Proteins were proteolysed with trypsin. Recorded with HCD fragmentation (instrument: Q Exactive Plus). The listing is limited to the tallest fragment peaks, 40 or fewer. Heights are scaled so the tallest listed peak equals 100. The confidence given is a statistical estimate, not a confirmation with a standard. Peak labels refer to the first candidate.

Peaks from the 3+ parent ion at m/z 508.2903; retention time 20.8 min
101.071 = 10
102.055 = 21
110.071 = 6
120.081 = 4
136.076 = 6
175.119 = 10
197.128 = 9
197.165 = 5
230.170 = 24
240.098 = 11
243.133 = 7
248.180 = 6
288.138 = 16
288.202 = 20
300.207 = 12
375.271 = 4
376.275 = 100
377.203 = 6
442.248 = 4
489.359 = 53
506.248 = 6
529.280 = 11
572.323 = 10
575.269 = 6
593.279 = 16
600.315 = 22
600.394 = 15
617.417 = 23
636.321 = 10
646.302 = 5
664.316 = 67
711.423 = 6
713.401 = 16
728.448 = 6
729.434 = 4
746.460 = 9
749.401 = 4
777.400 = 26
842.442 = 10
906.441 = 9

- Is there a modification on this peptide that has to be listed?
  Yes. What should be reported: a TMT 6/10/11-plex tag on the N-terminus, oxidation on M1 and a TMT 6/10/11-plex tag on K9.

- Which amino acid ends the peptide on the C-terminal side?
  Lysine, written K.

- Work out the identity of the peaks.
  - y1, 376.275
- y2, 489.359
- y3, 617.417
- y4, 746.460
- b1, 377.203
- b2, 506.248
- b3, 593.279
- b4, 664.316
- b5, 777.400
- b6, 906.441
- y3-NH3, 600.394
- y4-H2O, 728.448
- y4-NH3, 729.434
- b2-CH4SO, 442.248
- b3-CH4SO, 529.280
- b3-H2O, 575.269
- b4-CH4SO, 600.315
- b4-H2O, 646.302
- b5-CH4SO, 713.401
- b6-CH4SO, 842.442
- a4, 636.321
- a5, 749.401
- internal LE, 243.133
- imm Q, 101.071
- imm E, 102.055
- tag ion, 230.170

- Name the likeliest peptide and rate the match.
  * [TMT6plex]-M[Oxidation]ESALEQLK[TMT6plex], probability 99%